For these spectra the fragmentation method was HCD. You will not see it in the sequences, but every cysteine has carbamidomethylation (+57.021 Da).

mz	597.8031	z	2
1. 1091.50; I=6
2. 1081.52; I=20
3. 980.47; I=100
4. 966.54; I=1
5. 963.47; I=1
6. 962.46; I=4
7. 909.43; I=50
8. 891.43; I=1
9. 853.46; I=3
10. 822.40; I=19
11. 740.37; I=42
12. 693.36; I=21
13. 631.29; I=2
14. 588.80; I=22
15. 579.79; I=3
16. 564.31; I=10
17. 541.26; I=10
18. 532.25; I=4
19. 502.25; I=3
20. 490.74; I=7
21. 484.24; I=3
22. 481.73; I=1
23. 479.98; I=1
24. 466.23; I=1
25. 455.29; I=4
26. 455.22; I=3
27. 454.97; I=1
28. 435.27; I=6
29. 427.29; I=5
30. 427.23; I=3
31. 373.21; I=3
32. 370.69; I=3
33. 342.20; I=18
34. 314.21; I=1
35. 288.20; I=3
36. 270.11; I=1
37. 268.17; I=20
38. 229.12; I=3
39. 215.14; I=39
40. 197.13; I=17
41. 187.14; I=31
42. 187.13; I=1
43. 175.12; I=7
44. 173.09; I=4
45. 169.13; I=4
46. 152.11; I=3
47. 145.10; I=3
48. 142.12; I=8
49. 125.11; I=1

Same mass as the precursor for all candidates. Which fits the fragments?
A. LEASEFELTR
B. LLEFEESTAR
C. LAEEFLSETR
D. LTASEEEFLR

Pick D, LTASEEEFLR. A count of matched b and y ions gives 3 for A, 3 for B, 3 for C and 16 for D.

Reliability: 99%
Matched peaks:
980.47	y8
909.43	y7
215.14	b2
187.14	a2
588.80	prec-H2O 2+
693.36	y5
1081.52	y9
268.17	b3-H2O
822.40	y6
197.13	b2-H2O
564.31	y4
541.26	y9 2+
490.74	y8 2+
175.12	y1
435.27	y3
532.25	y9-H2O 2+
962.46	y8-H2O
173.09	TA internal
288.20	y2
373.21	b4
455.22	y7 2+
484.24	b5-H2O
145.10	TA-CO internal
502.25	b5
631.29	b6
891.43	y7-H2O
481.73	y8-H2O 2+